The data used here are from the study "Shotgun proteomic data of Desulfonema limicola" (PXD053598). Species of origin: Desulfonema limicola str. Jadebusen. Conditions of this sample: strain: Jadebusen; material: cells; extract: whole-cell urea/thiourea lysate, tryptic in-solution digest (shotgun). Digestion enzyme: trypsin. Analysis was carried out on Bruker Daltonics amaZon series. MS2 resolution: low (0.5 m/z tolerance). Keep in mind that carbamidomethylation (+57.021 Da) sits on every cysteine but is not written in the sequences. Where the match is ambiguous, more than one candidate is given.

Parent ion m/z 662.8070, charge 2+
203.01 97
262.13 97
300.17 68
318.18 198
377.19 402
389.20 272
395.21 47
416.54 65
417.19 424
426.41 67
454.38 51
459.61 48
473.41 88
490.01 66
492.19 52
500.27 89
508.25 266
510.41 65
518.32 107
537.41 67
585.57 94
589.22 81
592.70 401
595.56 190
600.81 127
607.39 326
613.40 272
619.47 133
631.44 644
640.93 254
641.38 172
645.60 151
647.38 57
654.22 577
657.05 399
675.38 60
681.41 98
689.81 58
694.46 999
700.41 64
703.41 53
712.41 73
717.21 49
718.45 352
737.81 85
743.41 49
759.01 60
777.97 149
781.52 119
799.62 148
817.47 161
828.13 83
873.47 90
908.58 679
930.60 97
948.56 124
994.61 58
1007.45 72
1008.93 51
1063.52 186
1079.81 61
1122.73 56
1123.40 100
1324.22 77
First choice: DSDVTLSVMDDK
Reliability: 0.99
Mods: none | Chemical formula: C53H89N13O24S | Calculated mass: 1323.5864 Da | Share of listed intensity explained: 60% | Cleavages seen: 9 of 11 | Order not shown by the fragments: D1-S2, D11-K12
Fragment assignments:
262.13 y2
377.19 y3
508.25 y4
607.39 y5
694.46 y6
908.58 y8
1122.73 y10
318.18 b3
417.19 b4
518.32 b5
631.44 b6
718.45 b7
817.47 b8
948.56 b9
1063.52 b10
300.17 b3-H2O
500.27 b5-H2O
613.40 b6-H2O
700.41 b7-H2O
930.60 b9-H2O
389.20 a4
654.22 prec-H2O++